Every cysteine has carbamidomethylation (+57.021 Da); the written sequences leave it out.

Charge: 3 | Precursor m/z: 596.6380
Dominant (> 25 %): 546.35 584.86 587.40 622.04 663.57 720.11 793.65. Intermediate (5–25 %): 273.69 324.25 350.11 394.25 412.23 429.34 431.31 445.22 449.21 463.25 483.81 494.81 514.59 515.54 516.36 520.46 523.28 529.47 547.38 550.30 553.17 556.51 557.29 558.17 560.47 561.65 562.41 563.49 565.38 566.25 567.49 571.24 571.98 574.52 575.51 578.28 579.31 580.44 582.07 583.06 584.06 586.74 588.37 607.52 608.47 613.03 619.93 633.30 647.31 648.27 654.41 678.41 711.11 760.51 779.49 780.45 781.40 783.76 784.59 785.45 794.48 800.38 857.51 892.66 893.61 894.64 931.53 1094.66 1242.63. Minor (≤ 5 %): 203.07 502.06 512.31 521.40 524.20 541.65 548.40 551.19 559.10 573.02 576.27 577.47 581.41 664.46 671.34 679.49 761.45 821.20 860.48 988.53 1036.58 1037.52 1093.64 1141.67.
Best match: SDFLSLHMPLTPSTNK
Confidence: 99%
Elemental formula: C79H126N20O25S
Monoisotopic mass: 1786.8924 Da
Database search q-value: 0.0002
Protein: D-3-phosphoglycerate dehydrogenase (KP509_37G066600, A0A8T2Q8V3)
Protein's organism: Ceratopteris richardii
Measured neutral mass: 1786.892 Da
Peak identities: b2 = 203.07; y5^2 = 273.69; b3 = 350.11; y8^2 = 429.34; b4-H2O = 445.22; y4 = 449.21; b4 = 463.25; y9^2 = 494.81; y14^3 or y5-NH3 = 529.47; y5 = 546.35; y5 13C = 547.38; b5 = 550.30; y10^2 = 563.49; b10^2 = 571.24; b11-H2O^2 = 613.03; y11^2 = 619.93; b11^2 = 622.04; y6 = 647.31; y6 13C = 648.27; y12-H2O^2 = 654.41; y12^2 = 663.57; y13-H2O^2 = 711.11; y13^2 = 720.11; y7 = 760.51; y14-H2O^2 = 784.59; y14^2 = 793.65; b7 = 800.38; y8 = 857.51; b8 = 931.53; y9 = 988.53; b10 = 1141.67; b11 = 1242.63

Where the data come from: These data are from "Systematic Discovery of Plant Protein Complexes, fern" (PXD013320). Organism: Ceratopteris richardii. Sample details: run type: fraction series; material: frond extract; extract: native extract, size exclusion chromatography. The peptides result from digestion with trypsin. MS used: Orbitrap Fusion. Expect fragment mass errors of up to 0.5 m/z.